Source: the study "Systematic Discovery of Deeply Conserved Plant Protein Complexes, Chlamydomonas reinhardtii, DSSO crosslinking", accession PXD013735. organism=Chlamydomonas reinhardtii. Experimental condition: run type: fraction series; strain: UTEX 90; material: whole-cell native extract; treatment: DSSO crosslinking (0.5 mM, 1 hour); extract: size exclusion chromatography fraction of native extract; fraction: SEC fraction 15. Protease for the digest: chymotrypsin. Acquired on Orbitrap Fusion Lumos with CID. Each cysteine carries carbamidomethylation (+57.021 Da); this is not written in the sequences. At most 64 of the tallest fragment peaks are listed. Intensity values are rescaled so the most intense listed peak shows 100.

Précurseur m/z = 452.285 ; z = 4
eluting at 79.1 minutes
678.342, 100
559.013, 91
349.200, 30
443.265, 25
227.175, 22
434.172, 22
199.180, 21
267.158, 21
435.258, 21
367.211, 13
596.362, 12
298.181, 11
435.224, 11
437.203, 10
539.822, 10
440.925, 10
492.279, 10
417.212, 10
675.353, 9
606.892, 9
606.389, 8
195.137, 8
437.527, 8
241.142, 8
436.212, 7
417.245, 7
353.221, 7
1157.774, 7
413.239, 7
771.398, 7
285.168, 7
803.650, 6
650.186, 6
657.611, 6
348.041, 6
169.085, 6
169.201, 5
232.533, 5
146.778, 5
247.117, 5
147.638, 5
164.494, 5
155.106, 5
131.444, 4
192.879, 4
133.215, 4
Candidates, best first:
1. KPQIQNLKGAIEKLLI, fairly confident
Molecular formula: C83H148N22O22; Backbone bonds with an ion: 5 of 15; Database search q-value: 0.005; From protein: Ribosomal protein eL8/eL30/eS12/Gadd45 domain-containing protein (CHLRE_06g249250v5, A0A2K3DLU5); Location: 112-127; Order taken from the database: K1-Q5, N6-A10, K13-L15
Assigned peaks:
ion	m/z
y2-18	227.18
b5^2	298.18
b12^3	440.93
b10^2	539.82
b15^3	559.01
b11^2	596.36
y11^2	606.39
y11^2 M+1	606.89